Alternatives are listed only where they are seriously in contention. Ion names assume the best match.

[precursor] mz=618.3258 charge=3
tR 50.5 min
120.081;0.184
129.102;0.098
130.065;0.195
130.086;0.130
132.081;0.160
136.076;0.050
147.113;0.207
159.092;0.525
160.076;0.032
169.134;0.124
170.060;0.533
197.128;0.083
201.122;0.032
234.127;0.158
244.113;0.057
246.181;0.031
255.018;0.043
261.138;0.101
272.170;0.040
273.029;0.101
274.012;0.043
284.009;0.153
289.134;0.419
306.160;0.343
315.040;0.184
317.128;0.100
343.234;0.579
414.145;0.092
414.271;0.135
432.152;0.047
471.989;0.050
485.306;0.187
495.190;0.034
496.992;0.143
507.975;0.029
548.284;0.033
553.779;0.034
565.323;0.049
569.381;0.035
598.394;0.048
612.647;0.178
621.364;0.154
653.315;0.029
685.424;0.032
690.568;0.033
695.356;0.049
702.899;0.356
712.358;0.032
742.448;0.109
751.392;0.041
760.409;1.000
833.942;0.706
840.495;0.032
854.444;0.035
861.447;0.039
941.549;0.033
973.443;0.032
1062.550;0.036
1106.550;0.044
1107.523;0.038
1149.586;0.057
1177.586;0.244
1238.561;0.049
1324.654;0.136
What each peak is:
147.113  y(1)
246.181  y(2)
343.234  y(3)
414.271  y(4)
485.306  y(5)
598.394  y(6)
685.424  y(7)
742.448  y(8)
621.364  y(12)++
702.899  y(13)++
760.409  y(14)++
833.942  y(15)++
129.102  y(1)-H2O
130.086  y(1)-NH3
306.160  a(2)
612.647  prec-NH3+++
169.134  int. PV-CO
197.128  int. PV
201.122  int. SI
548.284  int. DYLR
120.081  imm F
136.076  imm Y
159.092  imm W
Match: WFDYLRETGSIAAPVK 0.99
Chemical formula: C87H129N21O24; Share of listed intensity explained: 58%; Bonds covered: 12 of 15; Protein: MBT domain-containing protein 1 (MBTD1, Q05BQ5); Position in protein: 466-481; Taxon: Homo sapiens

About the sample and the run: The sample derives from Homo sapiens. The protease here was trypsin. Fragmentation was carried out by HCD.